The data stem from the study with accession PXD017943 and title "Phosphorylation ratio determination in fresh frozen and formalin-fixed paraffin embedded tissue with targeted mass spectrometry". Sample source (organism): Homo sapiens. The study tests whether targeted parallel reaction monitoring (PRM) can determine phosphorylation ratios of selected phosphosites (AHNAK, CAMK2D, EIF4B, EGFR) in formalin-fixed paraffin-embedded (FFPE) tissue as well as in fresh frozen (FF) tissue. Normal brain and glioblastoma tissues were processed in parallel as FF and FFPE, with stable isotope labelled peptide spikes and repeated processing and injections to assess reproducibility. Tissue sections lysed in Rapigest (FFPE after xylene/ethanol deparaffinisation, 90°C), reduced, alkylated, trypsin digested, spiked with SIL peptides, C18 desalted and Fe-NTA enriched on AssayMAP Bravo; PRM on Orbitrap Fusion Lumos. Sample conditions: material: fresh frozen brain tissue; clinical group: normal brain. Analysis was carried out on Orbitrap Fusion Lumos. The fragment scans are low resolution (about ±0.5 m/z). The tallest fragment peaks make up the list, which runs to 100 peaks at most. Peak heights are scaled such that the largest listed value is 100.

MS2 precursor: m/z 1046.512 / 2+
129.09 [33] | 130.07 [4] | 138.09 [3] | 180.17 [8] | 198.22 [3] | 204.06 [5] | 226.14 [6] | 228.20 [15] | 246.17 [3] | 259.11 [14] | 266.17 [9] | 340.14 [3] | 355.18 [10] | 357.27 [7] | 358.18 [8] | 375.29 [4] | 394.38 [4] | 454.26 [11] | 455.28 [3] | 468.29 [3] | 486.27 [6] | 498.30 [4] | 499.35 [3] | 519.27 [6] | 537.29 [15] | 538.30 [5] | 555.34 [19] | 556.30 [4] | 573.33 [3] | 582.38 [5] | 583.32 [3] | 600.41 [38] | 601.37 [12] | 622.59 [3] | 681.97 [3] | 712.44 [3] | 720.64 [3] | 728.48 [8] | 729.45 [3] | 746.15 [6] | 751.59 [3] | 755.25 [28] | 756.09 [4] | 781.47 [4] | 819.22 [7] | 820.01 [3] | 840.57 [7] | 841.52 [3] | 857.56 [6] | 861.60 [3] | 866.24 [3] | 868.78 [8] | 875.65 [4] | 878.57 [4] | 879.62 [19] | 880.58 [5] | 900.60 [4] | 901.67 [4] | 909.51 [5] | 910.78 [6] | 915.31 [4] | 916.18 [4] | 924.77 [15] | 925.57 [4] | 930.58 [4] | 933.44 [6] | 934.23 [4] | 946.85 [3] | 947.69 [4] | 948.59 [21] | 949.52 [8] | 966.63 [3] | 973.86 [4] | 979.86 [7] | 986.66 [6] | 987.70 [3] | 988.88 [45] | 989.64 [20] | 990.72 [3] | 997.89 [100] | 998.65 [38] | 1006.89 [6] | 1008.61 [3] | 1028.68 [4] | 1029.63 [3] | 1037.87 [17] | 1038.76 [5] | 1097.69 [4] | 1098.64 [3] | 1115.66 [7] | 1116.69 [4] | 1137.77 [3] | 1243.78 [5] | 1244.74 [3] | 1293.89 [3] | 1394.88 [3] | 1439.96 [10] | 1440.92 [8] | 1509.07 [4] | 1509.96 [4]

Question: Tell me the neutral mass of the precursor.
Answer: It comes to 2091.009 Da, via (m/z − 1.00728) × 2.

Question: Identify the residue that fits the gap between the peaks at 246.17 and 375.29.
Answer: A difference of 129.12 is observed; it matches glutamate (E), residue mass 129.04.

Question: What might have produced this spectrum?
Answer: EEVKS[+79.9663]PVKEEEKPQEVK (prob. 0.99)

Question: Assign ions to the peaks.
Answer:
m/z 246.17: y2
m/z 375.29: y3
m/z 600.41: y5
m/z 728.48: y6
m/z 857.56: y7
m/z 986.66: y8
m/z 1115.66: y9
m/z 1243.78: y10
m/z 1439.96: y12
m/z 259.11: b2
m/z 358.18: b3
m/z 129.09: y1-H2O
m/z 228.20: y2-H2O
m/z 357.27: y3-H2O
m/z 582.38: y5-H2O
m/z 840.57: y7-NH3
m/z 755.25: y13-H3PO4 2+
m/z 340.14: b3-H2O
m/z 468.29: b4-H2O
m/z 555.34: b5-H3PO4
m/z 879.62: b8-H3PO4
m/z 1008.61: b9-H3PO4
m/z 1137.77: b10-H3PO4
m/z 1394.88: b12-H3PO4
m/z 924.77: b16-H3PO4 2+
m/z 997.89: p-H3PO4 2+
m/z 1037.87: p-H2O 2+
m/z 556.30: b5-H3PO4 13C
m/z 601.37: y5 13C
m/z 729.45: y6 13C
m/z 841.52: y7-NH3 13C
m/z 880.58: b8-H3PO4 13C
m/z 987.70: y8 13C
m/z 1116.69: y9 13C
m/z 1244.74: y10 13C
m/z 1440.92: y12 13C

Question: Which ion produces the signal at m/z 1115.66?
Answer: m/z 1115.66 is y9: the last 9 residues (EEEKPQEVK), charge 1+.

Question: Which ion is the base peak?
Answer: The ion p-H3PO4 2+ gives the peak at m/z 997.89; it corresponds to the whole peptide after loss of phosphoric acid.

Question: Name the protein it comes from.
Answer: Neurofilament heavy polypeptide (NEFH, P12036), residues 818 to 834.

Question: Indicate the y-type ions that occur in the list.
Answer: y2, y3, y5, y6, y7, y8, y9, y10 and y12.